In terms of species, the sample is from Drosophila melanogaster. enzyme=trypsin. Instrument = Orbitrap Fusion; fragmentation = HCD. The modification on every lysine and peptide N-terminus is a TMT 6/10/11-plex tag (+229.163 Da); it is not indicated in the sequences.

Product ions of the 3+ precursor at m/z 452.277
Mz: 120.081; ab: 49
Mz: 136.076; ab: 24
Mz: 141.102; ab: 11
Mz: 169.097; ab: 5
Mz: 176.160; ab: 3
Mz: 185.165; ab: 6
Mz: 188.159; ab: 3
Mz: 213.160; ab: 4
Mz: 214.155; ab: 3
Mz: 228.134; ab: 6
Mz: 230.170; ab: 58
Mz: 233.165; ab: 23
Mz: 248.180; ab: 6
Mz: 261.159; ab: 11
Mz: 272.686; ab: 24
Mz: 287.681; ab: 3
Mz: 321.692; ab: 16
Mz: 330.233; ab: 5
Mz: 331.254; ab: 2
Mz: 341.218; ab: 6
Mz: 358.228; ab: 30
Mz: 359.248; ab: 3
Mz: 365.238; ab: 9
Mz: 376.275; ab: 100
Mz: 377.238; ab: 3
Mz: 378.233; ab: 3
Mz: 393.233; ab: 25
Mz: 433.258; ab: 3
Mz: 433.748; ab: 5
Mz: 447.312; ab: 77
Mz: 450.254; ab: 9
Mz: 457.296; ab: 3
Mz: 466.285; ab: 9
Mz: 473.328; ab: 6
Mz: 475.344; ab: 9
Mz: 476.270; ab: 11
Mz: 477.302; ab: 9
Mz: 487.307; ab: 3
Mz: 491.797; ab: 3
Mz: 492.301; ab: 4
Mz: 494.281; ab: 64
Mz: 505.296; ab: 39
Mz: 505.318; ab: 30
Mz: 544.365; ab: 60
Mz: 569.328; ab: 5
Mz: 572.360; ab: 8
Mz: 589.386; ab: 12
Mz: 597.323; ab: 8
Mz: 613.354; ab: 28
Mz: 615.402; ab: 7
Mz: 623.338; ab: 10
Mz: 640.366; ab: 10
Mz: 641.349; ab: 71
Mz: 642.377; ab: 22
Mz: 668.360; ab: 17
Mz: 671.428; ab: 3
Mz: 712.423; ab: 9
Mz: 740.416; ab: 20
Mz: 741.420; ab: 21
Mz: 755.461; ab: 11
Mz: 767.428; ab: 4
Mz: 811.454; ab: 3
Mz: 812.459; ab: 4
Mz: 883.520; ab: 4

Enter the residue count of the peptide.
It contains 8 residues.

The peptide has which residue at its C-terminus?
Lysine [K].

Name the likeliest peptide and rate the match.
- YTFVAPAK (prob. 0.99)

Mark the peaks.
imm F: 120.081
imm Y: 136.076
AP-CO internal: 141.102
AP internal: 169.097
tag ion: 230.170
y3(2+): 272.686
y1-NH3: 359.248
a1: 365.238
y1: 376.275
b1: 393.233
y2: 447.312
a2: 466.285
b2-H2O: 476.270
b2: 494.281
y3: 544.365
a3: 613.354
y4: 615.402
b3-H2O: 623.338
b3: 641.349
a4: 712.423
b4: 740.416
b5: 811.454